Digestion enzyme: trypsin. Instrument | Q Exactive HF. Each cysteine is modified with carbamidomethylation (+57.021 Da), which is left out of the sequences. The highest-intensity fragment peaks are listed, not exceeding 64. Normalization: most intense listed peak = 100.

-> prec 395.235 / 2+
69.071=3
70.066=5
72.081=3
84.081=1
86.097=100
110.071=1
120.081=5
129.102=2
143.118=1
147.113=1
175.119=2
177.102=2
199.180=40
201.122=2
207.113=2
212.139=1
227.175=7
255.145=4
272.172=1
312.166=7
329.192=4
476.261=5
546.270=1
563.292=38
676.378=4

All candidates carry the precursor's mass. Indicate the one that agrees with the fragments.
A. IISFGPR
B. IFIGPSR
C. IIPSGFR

Option A, IISFGPR.

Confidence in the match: 99%
Peak identities: 86.097 [imm. L/I] | 199.180 [a2] | 563.292 [y5] | 312.166 [y3-NH3] | 227.175 [b2] | 70.066 [imm. P] | 120.081 [imm. F] | 476.261 [y4] | 255.145 [y2-NH3] | 329.192 [y3] | 676.378 [y6] | 175.119 [y1] | 201.122 [int(IS)] | 272.172 [y2] | 546.270 [y5-NH3]